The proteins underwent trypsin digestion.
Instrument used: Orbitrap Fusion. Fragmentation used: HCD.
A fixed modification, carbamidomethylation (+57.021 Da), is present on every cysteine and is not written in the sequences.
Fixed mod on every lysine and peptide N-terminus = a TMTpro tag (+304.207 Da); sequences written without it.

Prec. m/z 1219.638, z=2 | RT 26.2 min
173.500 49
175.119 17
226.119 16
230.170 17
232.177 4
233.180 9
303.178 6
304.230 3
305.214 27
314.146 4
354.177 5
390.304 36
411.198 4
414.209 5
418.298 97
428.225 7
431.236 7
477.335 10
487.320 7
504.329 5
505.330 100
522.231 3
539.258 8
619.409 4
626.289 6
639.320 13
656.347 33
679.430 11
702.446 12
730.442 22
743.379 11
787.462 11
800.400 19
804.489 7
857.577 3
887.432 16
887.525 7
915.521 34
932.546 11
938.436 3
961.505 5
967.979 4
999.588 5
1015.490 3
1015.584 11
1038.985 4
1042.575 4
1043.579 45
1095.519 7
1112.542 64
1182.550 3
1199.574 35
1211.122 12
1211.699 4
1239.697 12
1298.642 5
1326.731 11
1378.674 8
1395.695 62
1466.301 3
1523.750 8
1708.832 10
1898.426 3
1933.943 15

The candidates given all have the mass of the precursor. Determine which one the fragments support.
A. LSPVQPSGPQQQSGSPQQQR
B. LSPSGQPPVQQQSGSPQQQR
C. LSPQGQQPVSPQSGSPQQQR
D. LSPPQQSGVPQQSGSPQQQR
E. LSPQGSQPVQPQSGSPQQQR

Answer: C
The counts of b and y ions that match are 11 for A, 11 for B, 23 for C, 12 for D and 16 for E.

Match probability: 99%
Fragment ions:
y1	175.119
int. PQ	226.119
y2	303.178
tag ion	305.214
int. QGQ	314.146
int. QQP	354.177
a1	390.304
int. PQGQ	411.198
y3-NH3	414.209
b1	418.298
y3	431.236
a2	477.335
b2-H2O	487.320
b2	505.330
int. PQGQQ	539.258
y5-NH3	639.320
y5	656.347
a4	702.446
b4	730.442
y6	743.379
b5	787.462
y7	800.400
y8	887.432
a6	887.525
b6	915.521
y9	1015.490
a7	1015.584
b7	1043.579
y10-NH3	1095.519
y10	1112.542
y11-NH3	1182.550
y11	1199.574
precursor-NH3²⁺	1211.122
a9	1211.699
b9	1239.697
y12	1298.642
b10	1326.731
y13-NH3	1378.674
y13	1395.695
y14	1523.750
y16	1708.832
y18	1933.943